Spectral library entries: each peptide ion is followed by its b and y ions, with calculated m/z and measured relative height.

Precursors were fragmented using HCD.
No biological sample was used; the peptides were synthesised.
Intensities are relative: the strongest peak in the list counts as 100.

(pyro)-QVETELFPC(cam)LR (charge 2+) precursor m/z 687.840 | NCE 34
175.119  8 "y1" / 211.108  9 "b2" / 288.203  3 "y2" / 340.150  10 "b3" / 441.198  16 "b4" / 448.234  3 "y3" / 545.286  100 "y4" / 570.241  12 "b5" / 683.325  2 "b6" / 692.355  59 "y5" /
805.439  40 "y6" / 934.482  16 "y7" / 1035.529  6 "y8"

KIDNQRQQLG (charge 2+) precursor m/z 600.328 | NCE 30
189.123  8 "y2" / 242.186  13 "b2" / 300.161  3 "b5++" / 317.182  3 "y3" / 357.213  21 "b3" / 442.241  10 "b7++" / 445.241  3 "y4" / 471.256  2 "b4" / 506.270  52 "b8++" / 536.281  3 "y9++" /
562.812  54 "b9++" / 601.342  17 "y5" / 729.400  11 "y6" / 843.443  37 "y7" / 958.470  100 "y8" / 1011.533  3 "b8" / 1071.554  44 "y9"

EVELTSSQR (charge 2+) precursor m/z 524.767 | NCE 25
229.118  17 "b2" / 346.190  8 "y6++" / 358.161  15 "b3" / 390.210  13 "y3" / 477.242  65 "y4" / 578.289  100 "y5" / 691.373  35 "y6" / 820.416  55 "y7"

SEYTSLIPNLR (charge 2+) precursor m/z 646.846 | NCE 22
175.119  1 "y1" / 217.082  17 "b2" / 380.145  14 "b3" / 402.246  2 "y3" / 481.193  12 "b4" / 499.299  100 "y4" / 538.809  16 "y9++" / 568.225  4 "b5" / 612.383  41 "y5" / 681.309  15 "b6" /
725.467  22 "y6" / 794.393  19 "b7" / 812.499  33 "y7" / 913.547  28 "y8" / 1076.610  14 "y9"

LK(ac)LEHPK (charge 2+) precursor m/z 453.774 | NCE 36
147.113  19 "y1" / 244.166  100 "y2" / 284.197  53 "b2" / 381.224  32 "y3" / 397.232  11 "y6++" / 510.267  17 "y4" / 526.324  4 "b4" / 623.351  71 "y5" / 663.382  4 "b5" / 793.457  51 "y6"

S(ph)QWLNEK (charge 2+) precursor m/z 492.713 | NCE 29
147.113  25 "y1" / 276.155  16 "y2" / 296.064  9 "b2" / 390.198  52 "y3" / 482.144  6 "b3" / 503.282  88 "y4" / 689.362  100 "y5" / 817.420  6 "y6"

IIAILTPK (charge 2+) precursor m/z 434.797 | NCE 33
147.113  38 "y1" / 227.175  27 "b2" / 244.166  100 "y2" / 298.213  29 "b3" / 345.213  29 "y3" / 411.297  3 "b4" / 458.297  9 "y4" / 571.381  12 "y5" / 642.419  96 "y6" / 755.503  18 "y7"

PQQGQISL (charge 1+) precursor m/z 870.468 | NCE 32
219.134  5 "y2" / 226.119  92 "b2" / 332.218  4 "y3" / 354.177  96 "b3" / 411.199  36 "b4" / 460.277  1 "y4" / 539.257  100 "b5" / 645.357  10 "y6" / 652.341  48 "b6" / 739.373  12 "b7" /
773.415  3 "y7"